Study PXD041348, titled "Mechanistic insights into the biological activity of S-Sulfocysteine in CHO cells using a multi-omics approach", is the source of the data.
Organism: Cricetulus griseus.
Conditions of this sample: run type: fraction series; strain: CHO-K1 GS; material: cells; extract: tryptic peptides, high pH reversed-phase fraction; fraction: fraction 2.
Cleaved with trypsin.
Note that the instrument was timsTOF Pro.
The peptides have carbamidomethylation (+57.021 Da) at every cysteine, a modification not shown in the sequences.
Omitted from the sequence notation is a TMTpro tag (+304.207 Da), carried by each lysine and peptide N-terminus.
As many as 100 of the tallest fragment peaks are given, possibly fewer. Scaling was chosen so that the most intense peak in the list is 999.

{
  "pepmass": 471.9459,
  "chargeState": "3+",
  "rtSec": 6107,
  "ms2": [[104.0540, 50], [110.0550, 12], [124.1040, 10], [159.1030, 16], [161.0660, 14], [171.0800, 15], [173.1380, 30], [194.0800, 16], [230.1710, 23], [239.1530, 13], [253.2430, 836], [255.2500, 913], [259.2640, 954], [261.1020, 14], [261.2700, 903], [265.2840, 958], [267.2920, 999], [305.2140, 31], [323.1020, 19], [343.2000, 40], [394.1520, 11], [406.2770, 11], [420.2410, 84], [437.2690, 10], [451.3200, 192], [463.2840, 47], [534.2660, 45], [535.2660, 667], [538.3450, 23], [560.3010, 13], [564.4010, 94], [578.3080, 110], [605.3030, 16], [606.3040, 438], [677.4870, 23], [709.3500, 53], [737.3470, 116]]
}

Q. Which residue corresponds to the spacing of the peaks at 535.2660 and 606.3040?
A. A residue mass of 71.0371, that of alanine (A), matches the observed gap of 71.0380.

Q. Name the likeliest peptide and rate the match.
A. DDAMLLK
Assignment confidence: 0.99
Runners-up: none close

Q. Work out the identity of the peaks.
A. imm. M 104.0540; tag ion 305.2140; b1 420.2410; y1 451.3200; b2 535.2660; y2 564.4010; a3 578.3080; b3 606.3040; y3 677.4870; a4 709.3500; b4 737.3470

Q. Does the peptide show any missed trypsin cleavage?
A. None.